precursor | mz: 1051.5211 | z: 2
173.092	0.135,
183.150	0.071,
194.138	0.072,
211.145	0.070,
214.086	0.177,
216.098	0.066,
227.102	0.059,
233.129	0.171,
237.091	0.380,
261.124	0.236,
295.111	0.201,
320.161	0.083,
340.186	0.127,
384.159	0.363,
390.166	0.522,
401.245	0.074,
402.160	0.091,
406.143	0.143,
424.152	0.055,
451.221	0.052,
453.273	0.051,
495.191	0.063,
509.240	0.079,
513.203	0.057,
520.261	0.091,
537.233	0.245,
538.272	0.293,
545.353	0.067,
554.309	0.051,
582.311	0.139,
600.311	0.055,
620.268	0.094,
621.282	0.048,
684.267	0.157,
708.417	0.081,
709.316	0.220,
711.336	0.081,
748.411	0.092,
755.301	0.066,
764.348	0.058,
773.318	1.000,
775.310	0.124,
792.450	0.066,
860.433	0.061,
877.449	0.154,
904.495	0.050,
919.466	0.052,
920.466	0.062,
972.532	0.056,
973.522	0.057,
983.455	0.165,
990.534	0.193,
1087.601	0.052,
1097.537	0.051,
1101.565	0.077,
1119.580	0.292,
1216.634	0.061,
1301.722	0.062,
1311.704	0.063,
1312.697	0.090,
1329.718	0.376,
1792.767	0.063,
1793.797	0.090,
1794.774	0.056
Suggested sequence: TNGK[+8.0142]EPELLEPIPYEFM[+15.9949]A (very high, 99%)
Modified residues: a heavy SILAC label on K4 and oxidation on M17 | Precursor error: +5.1 ppm | From protein: Large ribosomal subunit protein eL21 (RPL21, P46778) | Residues: 143-160 | Taxon: Homo sapiens | Observed mass: 2101.028 Da
Fragment assignments: 237.091 (y2+ +M[+15.9949]A) | 384.159 (y3+ +F) | 513.203 (y4+ +E) | 773.318 (y6+ +PY) | 983.455 (y8+ +PI) | 216.098 (b2+ +TN) | 538.272 (b5+ +GK[+8.0142]E) | 877.449 (b8+ +PEL) | 990.534 (b9+ +L) | 1119.580 (b10+ +E) | 1216.634 (b11+ +P) | 1329.718 (b12+ +I) | 173.092 (y2-CH4SO+) | 320.161 (y3-CH4SO+) | 495.191 (y4-H2O+) | 709.316 (y6-CH4SO+) | 755.301 (y6-H2O+) | 520.261 (b5-H2O+) | 860.433 (b8-NH3+) | 972.532 (b9-H2O+) | 1101.565 (b10-H2O+) | 600.311 (b11-NH3++) | 1311.704 (b12-H2O+) | 1312.697 (b12-NH3+) | 1301.722 (a12+) | 183.150 (PI-CO internal) | 194.138 (GK[+8.0142] internal) | 211.145 (PI internal) | 227.102 (EP internal) | 233.129 (PY-CO internal) | 261.124 (PY internal) | 295.111 (FM[+15.9949] internal) | 340.186 (PEL internal) | 390.166 (PYE internal) | 406.143 (EFM[+15.9949]-H2O internal) | 424.152 (EFM[+15.9949] internal) | 453.273 (PELL internal) | 537.233 (PYEF internal) | 582.311 (PELLE internal) | 684.267 (PYEFM[+15.9949] internal)

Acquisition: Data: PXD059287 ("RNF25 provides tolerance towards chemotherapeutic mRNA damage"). Sample species: Homo sapiens. Sample details: strain: HAP1; material: cells; dose: 5 µM; time: 4 hours; extract: diGly (ubiquitin remnant) peptide enrichment. Enzymatic digestion was performed using trypsin. Recorded with HCD fragmentation (instrument: Q Exactive Plus).